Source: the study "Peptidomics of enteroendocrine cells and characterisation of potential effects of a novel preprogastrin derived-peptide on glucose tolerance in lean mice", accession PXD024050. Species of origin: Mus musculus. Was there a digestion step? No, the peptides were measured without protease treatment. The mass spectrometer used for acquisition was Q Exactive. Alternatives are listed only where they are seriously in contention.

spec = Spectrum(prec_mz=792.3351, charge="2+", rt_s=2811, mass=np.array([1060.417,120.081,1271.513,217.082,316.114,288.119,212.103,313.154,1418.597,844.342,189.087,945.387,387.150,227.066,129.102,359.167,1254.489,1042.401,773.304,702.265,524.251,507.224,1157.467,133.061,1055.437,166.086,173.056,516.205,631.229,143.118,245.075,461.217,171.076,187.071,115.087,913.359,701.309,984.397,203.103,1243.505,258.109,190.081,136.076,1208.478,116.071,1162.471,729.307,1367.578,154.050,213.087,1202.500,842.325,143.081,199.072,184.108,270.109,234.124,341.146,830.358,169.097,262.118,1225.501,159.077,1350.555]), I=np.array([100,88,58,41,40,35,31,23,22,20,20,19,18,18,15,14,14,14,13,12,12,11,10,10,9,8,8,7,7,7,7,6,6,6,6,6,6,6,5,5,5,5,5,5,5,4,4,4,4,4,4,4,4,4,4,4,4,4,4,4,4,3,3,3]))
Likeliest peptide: SEAAADREDDPNFF (99%)
Modified residues: none
Chemical formula: C67H94N18O27
Matched intensity: 71%
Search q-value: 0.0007
Protein match: Glutamate dehydrogenase 1, mitochondrial (Glud1, P26443)
Measured neutral mass: 1582.656 Da
Labelled peaks:
* 115.087 = int AA-CO
* 120.081 = imm(F)
* 143.081 = int AA
* 159.077 = int AD-CO
* 166.086 = y1
* 184.108 = int PN-CO
* 187.071 = int AD
* 189.087 = a2
* 199.072 = b2-H2O
* 212.103 = int PN
* 213.087 = int DP
* 217.082 = b2
* 227.066 = int ED-H2O
* 234.124 = int NF-CO
* 245.075 = int ED
* 258.109 = int AAD
* 262.118 = int NF
* 270.109 = b3-H2O
* 288.119 = b3
* 313.154 = y2
* 341.146 = b4-H2O
* 507.224 = y4-NH3
* 516.205 = int DRED
* 524.251 = y4
* 830.358 = b8
* 945.387 = b9
* 1042.401 = b10-H2O
* 1060.417 = b10
* 1157.467 = b11
* 1208.478 = y10-NH3
* 1225.501 = y10
* 1254.489 = b12-NH3
* 1271.513 = b12
* 1350.555 = y12-NH3
* 1367.578 = y12
* 1418.597 = b13